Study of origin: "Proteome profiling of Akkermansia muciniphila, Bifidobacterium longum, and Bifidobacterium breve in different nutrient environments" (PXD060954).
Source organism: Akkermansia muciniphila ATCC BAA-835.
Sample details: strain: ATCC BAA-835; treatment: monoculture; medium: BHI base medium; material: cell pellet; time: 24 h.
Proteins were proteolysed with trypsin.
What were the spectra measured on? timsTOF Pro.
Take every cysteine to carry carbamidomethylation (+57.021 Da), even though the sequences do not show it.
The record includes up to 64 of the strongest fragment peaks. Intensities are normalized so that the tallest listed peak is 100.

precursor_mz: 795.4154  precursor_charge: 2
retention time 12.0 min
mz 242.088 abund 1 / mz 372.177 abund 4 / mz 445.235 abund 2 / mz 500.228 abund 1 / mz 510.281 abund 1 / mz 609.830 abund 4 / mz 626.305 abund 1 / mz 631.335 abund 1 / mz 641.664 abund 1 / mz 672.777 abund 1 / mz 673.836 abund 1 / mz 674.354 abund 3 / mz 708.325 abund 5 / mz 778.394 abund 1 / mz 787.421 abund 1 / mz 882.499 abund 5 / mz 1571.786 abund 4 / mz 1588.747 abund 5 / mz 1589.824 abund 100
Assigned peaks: [(445.24, "y4+"), (882.50, "y8+"), (510.28, "y9++"), (609.83, "y12++"), (674.35, "y13++"), (372.18, "b3+"), (708.33, "b7+"), (673.84, "b13++"), (1589.82, "prec+")]
Best candidate: IEEAAGHPLNLNSPK
P(correct): 90%
Other possibilities: none close
Chemical formula: C69H112N20O23; Calculated mass: 1588.8209 Da; Error: -2.9 ppm; Share of listed intensity explained: 87%; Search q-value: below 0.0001; Precursor neutral mass: 1588.816 Da; Stretches of unproven order: I1-E2, A4-G6, P8-L11, N12-S13, P14-K15